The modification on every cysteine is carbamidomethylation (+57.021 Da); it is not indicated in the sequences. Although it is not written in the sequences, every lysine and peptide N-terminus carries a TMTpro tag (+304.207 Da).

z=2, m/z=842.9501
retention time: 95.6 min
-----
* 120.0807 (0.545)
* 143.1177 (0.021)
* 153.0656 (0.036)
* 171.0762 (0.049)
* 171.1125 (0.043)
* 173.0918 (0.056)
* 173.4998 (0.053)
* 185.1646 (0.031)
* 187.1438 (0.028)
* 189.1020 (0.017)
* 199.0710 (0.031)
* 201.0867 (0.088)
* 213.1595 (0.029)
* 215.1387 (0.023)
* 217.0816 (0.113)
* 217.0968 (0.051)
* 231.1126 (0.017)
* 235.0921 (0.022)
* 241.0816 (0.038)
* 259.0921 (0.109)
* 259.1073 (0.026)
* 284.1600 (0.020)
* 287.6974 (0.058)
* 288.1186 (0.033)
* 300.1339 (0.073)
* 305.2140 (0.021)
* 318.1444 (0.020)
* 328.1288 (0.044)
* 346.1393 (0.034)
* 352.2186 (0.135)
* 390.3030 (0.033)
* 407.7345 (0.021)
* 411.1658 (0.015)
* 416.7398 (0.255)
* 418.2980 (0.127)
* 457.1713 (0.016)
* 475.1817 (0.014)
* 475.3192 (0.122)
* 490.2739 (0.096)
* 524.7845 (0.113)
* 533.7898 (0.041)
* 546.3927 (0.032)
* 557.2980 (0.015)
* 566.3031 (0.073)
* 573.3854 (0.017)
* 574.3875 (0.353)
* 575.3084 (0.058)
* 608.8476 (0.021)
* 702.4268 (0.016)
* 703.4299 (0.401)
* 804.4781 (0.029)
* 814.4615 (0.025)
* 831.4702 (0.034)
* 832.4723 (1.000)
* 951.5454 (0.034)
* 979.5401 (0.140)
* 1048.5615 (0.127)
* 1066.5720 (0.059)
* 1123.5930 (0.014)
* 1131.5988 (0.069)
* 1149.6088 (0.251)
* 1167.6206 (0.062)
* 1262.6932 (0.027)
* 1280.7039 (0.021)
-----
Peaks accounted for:
235.0921 → y(2)
418.2980 → b(1)
475.3192 → b(2)
574.3875 → b(3)
703.4299 → b(4)
832.4723 → b(5)
979.5401 → b(6)
1066.5720 → b(7)
1167.6206 → b(8)
1280.7039 → b(9)
217.0816 → y(2)-H2O
288.1186 → y(3)-H2O
814.4615 → b(5)-H2O
1048.5615 → b(7)-H2O
1149.6088 → b(8)-H2O
1262.6932 → b(9)-H2O
390.3030 → a(1)
546.3927 → a(3)
804.4781 → a(5)
951.5454 → a(6)
143.1177 → internal VA-CO
171.1125 → internal VA
173.0918 → internal AE-CO
185.1646 → internal LV-CO
187.1438 → internal TL-CO
201.0867 → internal AE
213.1595 → internal LV
215.1387 → internal TL
241.0816 → internal EE-H2O
259.0921 → internal EE
120.0807 → Imm-F
305.2140 → whole tag
Sequence: IGVEEFSTLVAES (99%)
Theoretical neutral mass: 1683.8892 Da | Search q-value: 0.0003 | Species: Rattus norvegicus | Order not shown by the fragments: V10-A11, E12-S13

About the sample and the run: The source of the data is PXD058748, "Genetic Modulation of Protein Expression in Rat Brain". Origin (species): Rattus norvegicus. The sample: material: whole brain. The digestion used trypsin. The peptide ions were fragmented by HCD; the mass spectrometer was Orbitrap Fusion.